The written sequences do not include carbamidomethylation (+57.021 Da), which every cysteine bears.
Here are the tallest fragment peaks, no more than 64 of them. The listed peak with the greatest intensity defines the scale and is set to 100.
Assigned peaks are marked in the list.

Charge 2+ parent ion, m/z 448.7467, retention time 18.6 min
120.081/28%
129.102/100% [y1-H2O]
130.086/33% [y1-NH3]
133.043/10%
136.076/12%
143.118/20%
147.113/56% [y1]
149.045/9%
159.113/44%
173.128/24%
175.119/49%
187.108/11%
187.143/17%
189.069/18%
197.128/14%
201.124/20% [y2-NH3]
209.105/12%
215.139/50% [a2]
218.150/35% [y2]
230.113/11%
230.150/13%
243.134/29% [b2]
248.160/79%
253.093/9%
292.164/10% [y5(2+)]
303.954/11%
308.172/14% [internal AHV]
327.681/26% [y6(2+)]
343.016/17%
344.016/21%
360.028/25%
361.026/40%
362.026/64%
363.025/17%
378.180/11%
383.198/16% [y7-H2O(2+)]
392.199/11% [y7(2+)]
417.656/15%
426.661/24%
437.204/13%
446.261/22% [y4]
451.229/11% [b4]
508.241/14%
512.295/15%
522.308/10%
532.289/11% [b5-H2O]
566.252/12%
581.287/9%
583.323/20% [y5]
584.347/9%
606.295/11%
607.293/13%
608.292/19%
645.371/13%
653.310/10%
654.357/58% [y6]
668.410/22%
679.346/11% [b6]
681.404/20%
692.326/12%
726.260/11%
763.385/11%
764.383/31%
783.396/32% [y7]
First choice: LEAHVEAK (0.99)
Modifications: none | Chemical formula: C39H65N11O13 | Monoisotopic mass: 895.4763 Da | Error: +2.8 ppm | Intensity explained: 39% | Bond coverage: 6 of 7 | Residues the ladder does not order: V5-E6

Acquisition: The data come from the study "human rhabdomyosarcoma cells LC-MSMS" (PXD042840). Species of origin: Homo sapiens. The sample: strain: RD cell line; EV-A71 strain H; material: cells; medium: DMEM with 2% FBS; treatment: EV-A71 infection + vehicle (PBS); dose: MOI 0.01; time: 24 h. Cleavage enzyme: trypsin. Instrument: Q Exactive HF, HCD.